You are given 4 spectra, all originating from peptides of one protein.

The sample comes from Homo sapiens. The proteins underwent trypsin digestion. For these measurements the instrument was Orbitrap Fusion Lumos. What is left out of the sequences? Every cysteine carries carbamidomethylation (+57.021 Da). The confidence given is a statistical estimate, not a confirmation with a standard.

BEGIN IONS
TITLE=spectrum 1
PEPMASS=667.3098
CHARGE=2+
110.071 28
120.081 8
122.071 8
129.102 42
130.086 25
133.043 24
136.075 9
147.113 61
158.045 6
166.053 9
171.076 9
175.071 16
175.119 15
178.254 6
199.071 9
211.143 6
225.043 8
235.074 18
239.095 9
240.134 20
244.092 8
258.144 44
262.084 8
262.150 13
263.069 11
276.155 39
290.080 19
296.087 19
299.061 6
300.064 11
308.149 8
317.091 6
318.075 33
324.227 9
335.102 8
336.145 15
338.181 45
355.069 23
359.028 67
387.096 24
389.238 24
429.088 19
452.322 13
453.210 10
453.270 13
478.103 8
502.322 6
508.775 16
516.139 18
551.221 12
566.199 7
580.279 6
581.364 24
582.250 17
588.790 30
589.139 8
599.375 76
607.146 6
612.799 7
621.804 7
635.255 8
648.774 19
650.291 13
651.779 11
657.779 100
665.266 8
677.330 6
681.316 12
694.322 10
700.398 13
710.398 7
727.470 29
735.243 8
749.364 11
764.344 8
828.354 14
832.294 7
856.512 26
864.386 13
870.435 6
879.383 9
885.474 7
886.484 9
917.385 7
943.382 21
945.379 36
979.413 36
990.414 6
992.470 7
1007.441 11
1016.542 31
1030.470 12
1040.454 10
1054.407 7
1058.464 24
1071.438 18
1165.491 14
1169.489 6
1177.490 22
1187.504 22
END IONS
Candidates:
1. [Formyl]-ECCEKPLLEK (prob. 85%)
Fragment matches: y1-H2O 129.102; y1-NH3 130.086; immonium C(cam) 133.043; y1 147.113; b1 158.045; y2-H2O 258.144; y2 276.155; a2 290.080; b2-H2O 300.064; b2 318.075; internal-PLL 324.227; y3 389.238; internal-KPLL 452.322; internal-PLLE 453.270; b3 478.103; y4 502.322; y8^2 508.775; y9-NH3^2 580.279; y5-H2O 581.364; y9^2 588.790; b4-H2O 589.139; y5 599.375; b4 607.146; y6 727.470; b5 735.243; b6 832.294; y7 856.512; a7 917.385; b7 945.379; y8 1016.542; a8 1030.470; b8-H2O 1040.454; b8 1058.464; b9-H2O 1169.489; b9 1187.504

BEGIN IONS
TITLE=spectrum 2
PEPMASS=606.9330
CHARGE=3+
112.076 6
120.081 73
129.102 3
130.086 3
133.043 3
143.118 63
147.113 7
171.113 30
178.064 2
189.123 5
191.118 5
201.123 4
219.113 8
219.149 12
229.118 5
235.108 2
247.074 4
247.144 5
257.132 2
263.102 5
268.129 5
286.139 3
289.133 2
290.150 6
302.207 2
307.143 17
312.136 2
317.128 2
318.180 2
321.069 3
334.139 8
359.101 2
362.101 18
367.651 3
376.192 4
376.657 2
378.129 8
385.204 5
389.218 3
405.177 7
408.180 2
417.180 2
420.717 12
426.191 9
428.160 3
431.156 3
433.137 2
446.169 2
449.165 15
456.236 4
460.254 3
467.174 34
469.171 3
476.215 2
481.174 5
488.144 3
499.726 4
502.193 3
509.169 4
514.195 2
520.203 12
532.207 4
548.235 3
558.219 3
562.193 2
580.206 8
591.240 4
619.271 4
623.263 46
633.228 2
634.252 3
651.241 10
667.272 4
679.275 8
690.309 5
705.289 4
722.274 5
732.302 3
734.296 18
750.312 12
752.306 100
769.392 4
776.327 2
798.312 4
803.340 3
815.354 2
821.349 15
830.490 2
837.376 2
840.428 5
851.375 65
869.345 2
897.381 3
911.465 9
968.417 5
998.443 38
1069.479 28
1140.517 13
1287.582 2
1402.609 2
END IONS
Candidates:
1. AVMDDFAAFVEK[Formyl]CCK (prob. 90%)
Fragment matches: immonium F 120.081; y1-H2O 129.102; y1-NH3 130.086; immonium C(cam) 133.043; a2 143.118; y1 147.113; b2 171.113; internal-FA-CO 191.118; internal-VE-CO 201.123; internal-FA 219.113; internal-FV-CO 219.149; internal-VE 229.118; internal-DF-CO 235.108; internal-MD 247.074; internal-FV 247.144; internal-DF 263.102; internal-EK[Formyl]-H2O 268.129; internal-EK[Formyl] 286.139; y2-H2O 289.133; internal-FAA 290.150; y2 307.143; y4^2 312.136; internal-K[Formyl]C 317.128; internal-AFV 318.180; internal-CC 321.069; internal-DFA 334.139; internal-MDD 362.101; y5-H2O^2 367.651; y5^2 376.657; internal-DDF 378.129; internal-AAFV 389.218; internal-DFAA 405.177; b4 417.180; y6^2 426.191; internal-EK[Formyl]C-H2O 428.160; internal-EK[Formyl]C 446.169; y3-H2O 449.165; y3 467.174; y7^2 499.726; internal-MDDF 509.169; b5-H2O 514.195; b5 532.207; y4 623.263; b6 679.275; b7-H2O 732.302; y5-H2O 734.296; b7 750.312; y5 752.306; b8-H2O 803.340; b8 821.349; y6 851.375; b9 968.417; y7 998.443; y8 1069.479; y9 1140.517; y10 1287.582; y11 1402.609

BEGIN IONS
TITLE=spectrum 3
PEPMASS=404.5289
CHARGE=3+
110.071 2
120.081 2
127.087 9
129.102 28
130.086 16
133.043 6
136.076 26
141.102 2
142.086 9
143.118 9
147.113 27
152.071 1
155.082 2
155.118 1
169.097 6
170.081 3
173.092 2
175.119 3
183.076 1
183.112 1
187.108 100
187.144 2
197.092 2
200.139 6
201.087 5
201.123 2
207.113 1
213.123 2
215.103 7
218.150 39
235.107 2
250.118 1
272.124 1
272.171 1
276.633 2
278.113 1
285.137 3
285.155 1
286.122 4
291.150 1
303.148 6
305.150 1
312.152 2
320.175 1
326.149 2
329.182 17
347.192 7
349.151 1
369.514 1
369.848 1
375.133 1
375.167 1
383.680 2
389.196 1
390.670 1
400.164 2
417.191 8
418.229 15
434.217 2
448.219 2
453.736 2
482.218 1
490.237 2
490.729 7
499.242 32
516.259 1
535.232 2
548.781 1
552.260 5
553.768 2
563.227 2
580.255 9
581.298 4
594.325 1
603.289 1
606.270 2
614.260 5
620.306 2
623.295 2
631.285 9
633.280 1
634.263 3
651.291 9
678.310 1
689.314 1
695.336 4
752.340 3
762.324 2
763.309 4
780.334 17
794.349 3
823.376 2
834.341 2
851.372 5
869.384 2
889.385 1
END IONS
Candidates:
1. DVCK[Methyl]NYAEAK (prob. 90%)
Fragment matches: y1-H2O 129.102; y1-NH3 130.086; immonium C(cam) 133.043; immonium Y 136.076; y1 147.113; internal-AE-CO 173.092; internal-AE-H2O 183.076; a2 187.108; b2-H2O 197.092; y2-H2O 200.139; internal-AE 201.087; y2-NH3 201.123; internal-YA-CO 207.113; b2 215.103; y2 218.150; internal-YA 235.107; b4-H2O^2 250.118; internal-AEA 272.124; internal-NY 278.113; y5^2 291.150; internal-CK[Methyl] 303.148; y3-H2O 329.182; y3 347.192; internal-NYA 349.151; b3 375.133; internal-CK[Methyl]N 417.191; y4 418.229; y8-H2O^2 490.237; y8-NH3^2 490.729; y8^2 499.242; internal-VCK[Methyl]N 516.259; y9^2 548.781; internal-CK[Methyl]NY 580.255; y5 581.298; a5 603.289; b5-NH3 614.260; b5 631.285; y6-NH3 678.310; y6 695.336; b6 794.349

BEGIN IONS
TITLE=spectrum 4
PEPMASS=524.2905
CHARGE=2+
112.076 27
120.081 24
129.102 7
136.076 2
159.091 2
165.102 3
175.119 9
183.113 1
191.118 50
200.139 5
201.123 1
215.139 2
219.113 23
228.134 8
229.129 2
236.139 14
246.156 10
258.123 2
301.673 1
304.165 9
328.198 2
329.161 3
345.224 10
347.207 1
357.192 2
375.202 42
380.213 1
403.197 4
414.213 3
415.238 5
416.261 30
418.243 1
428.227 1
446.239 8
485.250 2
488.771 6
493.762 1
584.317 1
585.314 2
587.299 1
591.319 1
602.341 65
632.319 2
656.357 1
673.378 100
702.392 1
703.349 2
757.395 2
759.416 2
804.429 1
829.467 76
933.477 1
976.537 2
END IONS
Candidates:
1. AFK[Formyl]AWAVAR (prob. 90%)
Fragment matches: immonium F 120.081; immonium W 159.091; y1 175.119; a2 191.118; internal-K[Formyl]A-CO 200.139; b2 219.113; internal-K[Formyl]A 228.134; y2-NH3 229.129; y2 246.156; internal-AW 258.123; y5^2 301.673; internal-FK[Formyl] 304.165; y3-NH3 328.198; internal-AWA 329.161; y3 345.224; a3 347.207; b3-H2O 357.192; b3 375.202; internal-K[Formyl]AW 414.213; y7^2 415.238; y4 416.261; a4 418.243; b4-H2O 428.227; b4 446.239; internal-K[Formyl]AWA 485.250; y8^2 488.771; y5-NH3 585.314; y5 602.341; b5 632.319; y6-NH3 656.357; y6 673.378; b6 703.349; y7 829.467; y8 976.537

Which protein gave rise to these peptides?
Albumin (ALB, P02768).

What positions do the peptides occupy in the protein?
AFKAWAVAR (234-242), ECCEKPLLEK (301-310), DVCKNYAEAK (338-347), AVMDDFAAFVEKCCK (570-584).

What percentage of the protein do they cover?
7% coverage, from 44 of 609 residues.